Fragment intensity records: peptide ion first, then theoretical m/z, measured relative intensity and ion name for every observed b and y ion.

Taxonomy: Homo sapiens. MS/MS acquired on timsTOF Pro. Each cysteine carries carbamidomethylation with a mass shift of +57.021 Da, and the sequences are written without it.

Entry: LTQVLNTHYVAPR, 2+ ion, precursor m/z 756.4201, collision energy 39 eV
- 605.341 [1.00] <y5>
- 442.266 [0.88] <b4>
- 343.209 [0.59] <y3>
- 343.198 [0.52] <b3>
- 742.399 [0.38] <y6>
- 843.447 [0.38] <y7>
- 442.277 [0.37] <y4>
- 272.172 [0.34] <y2>
- 957.490 [0.33] <y8>
- 1070.574 [0.33] <y9>
- 1169.643 [0.31] <y10>
- 215.139 [0.29] <b2>
- 1070.563 [0.28] <b9>
- 1169.631 [0.27] <b10>
- 1240.668 [0.27] <b11>
- 770.441 [0.25] <b7>
- 907.500 [0.19] <b8>
- 669.393 [0.18] <b6>
- 1398.749 [0.14] <y12>
- 555.350 [0.10] <b5>

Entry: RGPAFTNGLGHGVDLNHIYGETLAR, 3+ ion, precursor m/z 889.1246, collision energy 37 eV
- 690.344 [1.00] <b14^2>
- 1210.609 [0.86] <b23^2>
- 587.304 [0.80] <y10^2>
- 1264.655 [0.79] <b13>
- 876.445 [0.61] <y16^2>
- 529.288 [0.52] <b5>
- 746.886 [0.50] <b15^2>
- 928.979 [0.50] <b18^2>
- 971.506 [0.43] <b10>
- 872.437 [0.39] <b17^2>
- 809.415 [0.25] <y7>
- 1059.558 [0.23] <y9>
- 922.499 [0.21] <y8>
- 583.297 [0.20] <b12^2>

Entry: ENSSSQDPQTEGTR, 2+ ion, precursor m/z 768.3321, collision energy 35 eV
- 505.189 [1.00] <b5>
- 418.157 [0.75] <b4>
- 462.231 [0.51] <y4>
- 1031.475 [0.39] <y9>
- 563.278 [0.32] <y5>
- 788.390 [0.32] <y7>
- 333.188 [0.20] <y3>
- 1205.539 [0.14] <y11>
- 748.274 [0.13] <b7>
- 903.417 [0.13] <y8>

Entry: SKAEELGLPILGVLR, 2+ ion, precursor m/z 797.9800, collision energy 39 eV
- 767.514 [1.00] <y7>
- 658.341 [0.36] <b6>
- 937.619 [0.24] <y9>
- 416.214 [0.20] <b4>
- 545.257 [0.17] <b5>
- 828.446 [0.17] <b8>
- 444.293 [0.15] <y4>
- 880.598 [0.15] <y8>
- 1151.667 [0.14] <b11>
- 557.377 [0.12] <y5>
- 670.461 [0.12] <y6>
- 1038.583 [0.12] <b10>
- 715.362 [0.12] <b7>
- 1050.703 [0.11] <y10>
- 216.134 [0.09] <b2>
- 387.271 [0.08] <y3>
- 288.203 [0.07] <y2>
- 1208.688 [0.07] <b12>
- 925.499 [0.07] <b9>
- 1379.826 [0.07] <y13>
- 287.171 [0.07] <b3>
- 1420.841 [0.06] <b14>
- 1308.789 [0.05] <y12>
- 1179.746 [0.05] <y11>

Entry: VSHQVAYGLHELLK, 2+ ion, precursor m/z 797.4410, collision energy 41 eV
- 452.225 [1.00] <b4>
- 324.167 [0.97] <b3>
- 1043.588 [0.56] <y9>
- 622.331 [0.47] <b6>
- 1142.657 [0.46] <y10>
- 502.324 [0.44] <y4>
- 752.466 [0.40] <y6>
- 1270.715 [0.38] <y11>
- 373.281 [0.37] <y3>
- 551.294 [0.36] <b5>
- 639.382 [0.25] <y5>
- 955.500 [0.17] <b9>
- 1334.685 [0.17] <b12>
- 785.394 [0.10] <b7>
- 809.488 [0.09] <y7>
- 260.197 [0.08] <y2>
- 972.551 [0.08] <y8>

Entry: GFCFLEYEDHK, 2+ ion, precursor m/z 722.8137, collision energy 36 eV
- 820.347 [1.00] <y6>
- 691.305 [0.98] <y5>
- 933.431 [0.78] <y7>
- 1080.500 [0.70] <y8>
- 365.128 [0.69] <b3>
- 528.241 [0.45] <y4>
- 284.172 [0.35] <y2>
- 512.196 [0.23] <b4>
- 399.199 [0.20] <y3>
- 625.280 [0.12] <b5>
- 1046.429 [0.09] <b8>
- 1240.530 [0.06] <y9>
- 754.323 [0.04] <b6>
- 917.386 [0.03] <b7>

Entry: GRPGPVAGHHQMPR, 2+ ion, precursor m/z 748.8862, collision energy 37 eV
- 564.325 [1.00] <b6>
- 933.447 [0.92] <y8>
- 1032.516 [0.63] <y9>
- 966.502 [0.59] <b10>
- 829.443 [0.25] <b9>
- 1225.601 [0.20] <b12>

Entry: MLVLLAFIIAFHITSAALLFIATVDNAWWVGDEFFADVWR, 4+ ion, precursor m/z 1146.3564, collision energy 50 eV
- 646.331 [1.00] <y5>
- 901.558 [0.94] <b8>
- 245.132 [0.78] <b2>
- 685.407 [0.73] <b12^2>
- 457.284 [0.68] <b4>
- 361.198 [0.67] <y2>
- 570.368 [0.64] <b5>
- 940.468 [0.63] <y7>
- 1526.706 [0.61] <y12>
- 1069.510 [0.58] <y8>
- 575.294 [0.57] <y4>
- 460.267 [0.52] <y3>
- 907.026 [0.52] <b17^2>
- 641.405 [0.50] <b6>
- 793.399 [0.50] <y6>
- 1241.559 [0.50] <y10>
- 670.817 [0.48] <y11^2>
- 1020.110 [0.46] <b19^2>
- 835.989 [0.42] <b15^2>
- 1184.537 [0.39] <y9>
- 763.857 [0.38] <y12^2>
- 1340.627 [0.33] <y11>
- 856.896 [0.28] <y13^2>
- 871.507 [0.26] <b16^2>
- 963.568 [0.26] <b18^2>
- 1014.642 [0.26] <b9>
- 792.473 [0.24] <b14^2>
- 1085.679 [0.22] <b10>
- 344.200 [0.12] <b3>
- 1093.644 [0.10] <b20^2>
- 788.474 [0.09] <b7>

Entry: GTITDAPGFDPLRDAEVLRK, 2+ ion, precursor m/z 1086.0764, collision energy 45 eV
- 975.442 [1.00] <b10>
- 830.473 [0.84] <y7>
- 644.409 [0.69] <y5>
- 1311.738 [0.54] <y11>
- 860.415 [0.48] <b9>
- 715.446 [0.38] <y6>
- 1196.711 [0.18] <y10>
- 303.214 [0.16] <y2>

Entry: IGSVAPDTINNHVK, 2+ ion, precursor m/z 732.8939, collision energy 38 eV
- 1037.537 [1.00] <y9>
- 258.145 [0.30] <b3>
- 825.458 [0.28] <y7>
- 611.326 [0.27] <y5>
- 724.410 [0.24] <y6>
- 246.181 [0.24] <y2>
- 1108.575 [0.21] <y10>
- 940.485 [0.17] <y8>
- 741.378 [0.16] <b8>
- 497.283 [0.14] <y4>
- 383.240 [0.08] <y3>
- 1351.696 [0.08] <y13>
- 854.462 [0.08] <b9>
- 357.213 [0.05] <b4>
- 428.250 [0.04] <b5>

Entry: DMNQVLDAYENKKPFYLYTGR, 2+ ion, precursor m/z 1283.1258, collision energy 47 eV
- 609.336 [1.00] <y5>
- 588.245 [0.45] <b5>
- 772.399 [0.37] <y6>
- 816.356 [0.26] <b7>
- 489.176 [0.10] <b4>
- 1016.520 [0.09] <y8>

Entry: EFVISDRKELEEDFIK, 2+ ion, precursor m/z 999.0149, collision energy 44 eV
- 277.118 [1.00] <b2>
- 522.292 [0.82] <y4>
- 407.265 [0.65] <y3>
- 1421.727 [0.52] <y11>
- 651.335 [0.51] <y5>
- 847.431 [0.50] <b7>
- 489.271 [0.46] <b4>
- 780.377 [0.43] <y6>
- 376.187 [0.29] <b3>
- 691.330 [0.25] <b6>
- 1590.765 [0.23] <b13>
- 893.461 [0.20] <y7>
- 1022.504 [0.10] <y8>
- 1104.568 [0.10] <b9>

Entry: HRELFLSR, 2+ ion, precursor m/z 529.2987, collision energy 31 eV
- 522.303 [1.00] <y4>
- 423.210 [0.56] <b3>
- 683.362 [0.55] <b5>
- 294.167 [0.47] <b2>
- 375.235 [0.31] <y3>
- 635.388 [0.30] <y5>
- 883.478 [0.29] <b7>
- 536.294 [0.11] <b4>
- 764.430 [0.11] <y6>